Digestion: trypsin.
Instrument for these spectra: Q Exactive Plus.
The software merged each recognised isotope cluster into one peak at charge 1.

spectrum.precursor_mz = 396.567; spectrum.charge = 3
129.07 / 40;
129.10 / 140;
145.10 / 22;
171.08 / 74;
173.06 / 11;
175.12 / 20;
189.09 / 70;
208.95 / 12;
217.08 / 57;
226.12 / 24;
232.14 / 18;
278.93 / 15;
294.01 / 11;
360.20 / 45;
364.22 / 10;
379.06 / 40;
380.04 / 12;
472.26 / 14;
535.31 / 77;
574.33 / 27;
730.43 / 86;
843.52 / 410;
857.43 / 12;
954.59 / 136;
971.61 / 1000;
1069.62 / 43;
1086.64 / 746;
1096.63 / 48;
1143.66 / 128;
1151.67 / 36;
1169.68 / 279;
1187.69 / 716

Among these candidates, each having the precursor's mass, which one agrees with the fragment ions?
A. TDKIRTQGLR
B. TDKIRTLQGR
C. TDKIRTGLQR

B

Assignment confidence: 99%
Explained peaks: y1 at 175.12; a2 at 189.09; b2 at 217.08; y2 at 232.14; y3 at 360.20; y9-17(2+) at 535.31; y5 at 574.33; y6 at 730.43; y7 at 843.52; y8-17 at 954.59; y8 at 971.61; y9-17 at 1069.62; y9 at 1086.64; prec at 1187.69